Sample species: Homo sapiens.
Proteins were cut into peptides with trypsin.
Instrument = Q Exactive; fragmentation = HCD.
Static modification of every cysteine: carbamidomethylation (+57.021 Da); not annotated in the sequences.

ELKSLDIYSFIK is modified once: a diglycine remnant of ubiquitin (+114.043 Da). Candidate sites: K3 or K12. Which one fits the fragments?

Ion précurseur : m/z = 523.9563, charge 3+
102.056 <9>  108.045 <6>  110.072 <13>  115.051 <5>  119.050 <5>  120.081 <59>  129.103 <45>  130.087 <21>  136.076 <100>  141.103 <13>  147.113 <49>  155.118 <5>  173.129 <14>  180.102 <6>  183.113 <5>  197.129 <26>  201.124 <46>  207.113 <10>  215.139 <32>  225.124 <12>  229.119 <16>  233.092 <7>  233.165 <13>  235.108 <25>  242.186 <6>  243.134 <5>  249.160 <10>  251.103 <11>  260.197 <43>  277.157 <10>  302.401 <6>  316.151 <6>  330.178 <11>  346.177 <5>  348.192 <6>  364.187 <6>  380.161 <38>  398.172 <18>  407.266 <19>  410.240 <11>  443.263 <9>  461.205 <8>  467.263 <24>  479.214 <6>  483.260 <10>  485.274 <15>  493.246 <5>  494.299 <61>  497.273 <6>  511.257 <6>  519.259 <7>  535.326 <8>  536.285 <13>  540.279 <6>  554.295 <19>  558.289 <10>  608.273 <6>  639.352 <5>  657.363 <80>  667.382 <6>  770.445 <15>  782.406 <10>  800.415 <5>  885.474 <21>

K3, not K12, is consistent with y1 at 147.113, y4 at 494.299 and y5 at 657.363. K3 is the site: ELK[GG]SLDIYSFIK.

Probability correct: 0.99
Ion assignments: y1 = 147.11; y2 = 260.20; y3 = 407.27; y4 = 494.30; y5 = 657.36; y6 = 770.45; y7 = 885.47; b2 = 243.13; b3 = 485.27; b6 = 800.42; y1-18 = 129.10; y1-17 = 130.09; y2-18 = 242.19; y5-18 = 639.35; b2-18 = 225.12; b3-18 = 467.26; b4-18 = 554.30; b5-18 = 667.38; b6-18 = 782.41; a1 = 102.06; a2 = 215.14; int. SL-28 = 173.13; int. SL-18 = 183.11; int. SL = 201.12; int. SF-28 = 207.11; int. LD = 229.12; int. YS-18 = 233.09; int. SF = 235.11; int. IY-28 = 249.16; int. YS = 251.10; int. IY = 277.16; int. SLD = 316.15; int. K[GG]S = 330.18; int. IYS-18 = 346.18; int. SFI = 348.19; int. IYS = 364.19; int. YSF-18 = 380.16; int. YSF = 398.17; int. LK[GG]S = 443.26; int. DIYS = 479.21; int. IYSF = 511.26; int. K[GG]SLD = 558.29; Imm-F = 120.08; Imm-Y = 136.08